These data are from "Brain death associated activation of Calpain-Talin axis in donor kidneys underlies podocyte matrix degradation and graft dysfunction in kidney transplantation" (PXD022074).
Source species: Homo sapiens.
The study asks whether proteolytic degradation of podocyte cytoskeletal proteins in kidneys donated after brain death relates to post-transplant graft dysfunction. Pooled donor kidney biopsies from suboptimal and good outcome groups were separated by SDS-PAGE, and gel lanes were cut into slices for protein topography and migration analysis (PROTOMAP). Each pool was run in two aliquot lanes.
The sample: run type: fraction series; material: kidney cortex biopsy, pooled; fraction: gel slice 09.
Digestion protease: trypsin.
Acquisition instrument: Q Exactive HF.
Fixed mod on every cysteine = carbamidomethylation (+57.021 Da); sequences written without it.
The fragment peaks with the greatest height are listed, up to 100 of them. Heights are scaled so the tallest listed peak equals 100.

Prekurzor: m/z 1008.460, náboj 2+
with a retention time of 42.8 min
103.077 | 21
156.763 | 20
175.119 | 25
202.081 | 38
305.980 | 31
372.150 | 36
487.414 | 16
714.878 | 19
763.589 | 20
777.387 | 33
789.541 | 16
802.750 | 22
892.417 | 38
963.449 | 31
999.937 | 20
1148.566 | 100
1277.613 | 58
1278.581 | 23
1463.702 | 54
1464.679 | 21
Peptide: NSSTYWEGKADMETLQR 0.99
Mods: none
Calculated mass: 2014.9055 Da
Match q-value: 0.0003
Source protein: Threonine--tRNA ligase 1, cytoplasmic (TARS1, P26639)
Location: 280-296
Species: Homo sapiens
Measured neutral mass: 2014.905 Da
Order not fixed by the main ion series: N1-S2, S3-Y5, G8-K9, M12-Q16
Ions assigned: y1 = 175.119, b2 = 202.081, b4-18 = 372.150, y6 = 777.387, y7 = 892.417, y8 = 963.449, precursor-17^2+ = 999.937, y10 = 1148.566, y11 = 1277.613, y12 = 1463.702